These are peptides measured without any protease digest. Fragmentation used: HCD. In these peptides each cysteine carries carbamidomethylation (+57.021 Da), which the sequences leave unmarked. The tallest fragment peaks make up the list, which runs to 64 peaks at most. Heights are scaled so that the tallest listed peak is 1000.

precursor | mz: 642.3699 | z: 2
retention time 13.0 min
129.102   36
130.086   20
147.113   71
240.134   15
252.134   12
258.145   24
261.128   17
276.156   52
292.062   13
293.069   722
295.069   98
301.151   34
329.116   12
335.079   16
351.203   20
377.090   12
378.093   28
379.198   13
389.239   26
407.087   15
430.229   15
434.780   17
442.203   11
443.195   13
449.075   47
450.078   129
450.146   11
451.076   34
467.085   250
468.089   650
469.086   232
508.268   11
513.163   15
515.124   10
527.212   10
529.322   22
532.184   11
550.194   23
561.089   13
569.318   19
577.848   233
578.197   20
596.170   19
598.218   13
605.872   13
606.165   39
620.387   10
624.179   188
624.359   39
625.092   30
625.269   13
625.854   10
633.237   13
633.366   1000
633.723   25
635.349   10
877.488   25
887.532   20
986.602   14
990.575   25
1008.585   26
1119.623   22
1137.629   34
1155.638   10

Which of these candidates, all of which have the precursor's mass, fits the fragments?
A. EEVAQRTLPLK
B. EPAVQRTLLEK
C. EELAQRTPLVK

EPAVQRTLLEK, labeled B. Counting the matched b and y ions gives 4 for A, 10 for B and 4 for C.

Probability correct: 0.99
Peak assignments:
147.113,y1
276.156,y2
389.239,y3
887.532,y7
986.602,y8
529.322,y9 2+
577.848,y10 2+
1008.585,b9
1137.629,b10
569.318,b10 2+
129.102,y1-H2O
130.086,y1-NH3
258.145,y2-H2O
379.198,b4-H2O
877.488,b8-H2O
990.575,b9-H2O
1119.623,b10-H2O
633.366,precursor-H2O 2+